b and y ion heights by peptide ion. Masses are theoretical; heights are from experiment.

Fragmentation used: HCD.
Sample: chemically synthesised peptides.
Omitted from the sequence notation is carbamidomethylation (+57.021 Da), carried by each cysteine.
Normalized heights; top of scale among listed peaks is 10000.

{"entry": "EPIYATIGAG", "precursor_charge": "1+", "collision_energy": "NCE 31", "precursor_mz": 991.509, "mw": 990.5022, "peakList": [[317.182, 2142, "y4"], [340.187, 5479, "b3"], [503.250, 6904, "b4"], [574.287, 10000, "b5"], [675.335, 8809, "b6"], [788.419, 1904, "b7"], [845.440, 2142, "b8"]]}

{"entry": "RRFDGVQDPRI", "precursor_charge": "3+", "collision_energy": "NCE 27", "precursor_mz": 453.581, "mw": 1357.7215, "peakList": [[288.156, 700, "b4 2+"], [385.256, 4800, "y3"], [430.230, 200, "b7 2+"], [487.744, 10000, "b8 2+"], [784.431, 100, "y7"]]}

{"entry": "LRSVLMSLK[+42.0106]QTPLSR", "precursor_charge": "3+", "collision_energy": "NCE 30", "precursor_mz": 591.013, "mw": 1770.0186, "peakList": [[175.119, 600, "y1"], [236.648, 1801, "y4 2+"], [262.151, 900, "y2"], [287.171, 500, "y5 2+"], [375.235, 500, "y3"], [394.228, 200, "b7 2+"], [436.253, 1400, "y7 2+"], [456.293, 500, "b4"], [472.288, 8301, "y4"], [492.795, 700, "y8 2+"], [535.823, 600, "b9 2+"], [569.377, 2000, "b5"], [573.336, 6201, "y5"], [650.376, 700, "b11 2+"], [700.417, 3000, "b6"], [701.394, 10000, "y6"], [787.449, 3799, "b7"], [871.500, 4399, "y7"], [900.534, 3899, "b8"], [984.584, 600, "y8"], [1070.639, 2000, "b9"], [1071.616, 1100, "y9"], [1198.698, 300, "b10"], [1299.745, 600, "b11"]]}